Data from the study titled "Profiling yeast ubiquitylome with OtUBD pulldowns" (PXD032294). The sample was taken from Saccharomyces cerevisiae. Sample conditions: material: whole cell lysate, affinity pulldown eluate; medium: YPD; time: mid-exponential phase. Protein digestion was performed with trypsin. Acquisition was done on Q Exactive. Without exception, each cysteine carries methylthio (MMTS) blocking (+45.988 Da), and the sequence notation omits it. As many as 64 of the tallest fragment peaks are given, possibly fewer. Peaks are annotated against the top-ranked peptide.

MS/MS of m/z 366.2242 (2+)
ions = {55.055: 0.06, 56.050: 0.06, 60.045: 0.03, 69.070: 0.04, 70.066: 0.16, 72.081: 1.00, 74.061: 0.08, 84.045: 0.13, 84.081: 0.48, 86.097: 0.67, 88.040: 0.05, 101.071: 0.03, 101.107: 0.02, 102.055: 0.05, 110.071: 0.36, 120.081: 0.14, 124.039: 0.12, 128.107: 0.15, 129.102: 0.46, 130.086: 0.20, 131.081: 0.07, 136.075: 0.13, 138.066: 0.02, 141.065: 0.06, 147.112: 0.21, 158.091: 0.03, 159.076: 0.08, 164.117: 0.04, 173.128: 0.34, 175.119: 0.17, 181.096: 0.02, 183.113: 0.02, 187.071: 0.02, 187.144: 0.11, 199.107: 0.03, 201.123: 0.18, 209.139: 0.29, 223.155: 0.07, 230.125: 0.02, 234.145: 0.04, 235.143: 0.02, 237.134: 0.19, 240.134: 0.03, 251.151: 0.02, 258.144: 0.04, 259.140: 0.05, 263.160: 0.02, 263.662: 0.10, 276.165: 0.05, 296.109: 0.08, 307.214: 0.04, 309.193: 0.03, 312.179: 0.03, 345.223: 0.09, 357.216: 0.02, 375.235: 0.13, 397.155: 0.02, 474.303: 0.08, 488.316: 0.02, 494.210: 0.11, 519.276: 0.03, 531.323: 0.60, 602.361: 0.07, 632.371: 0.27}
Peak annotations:
mz,ion
175.119,y_1
276.165,y_2
375.235,y_3
474.303,y_4
531.323,y_5
632.371,y_6
201.123,b_2
258.144,b_3
357.216,b_4
158.091,y_1-NH3
259.140,y_2-NH3
183.113,b_2-H2O
240.134,b_3-H2O
173.128,a_2
72.081,Imm-V
74.061,Imm-T
Interpretation: VTGVVTR
Confidence: 99%
Alternative assignments: -
Chemical formula: C31H58N10O10
Share of listed intensity explained: 37%
Cleavages seen: 6 of 6
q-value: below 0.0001
From protein: DNA replication licensing factor MCM2 (MCM2, P29469)
Neutral mass: 730.434 Da
Order not fixed by the main ion series: none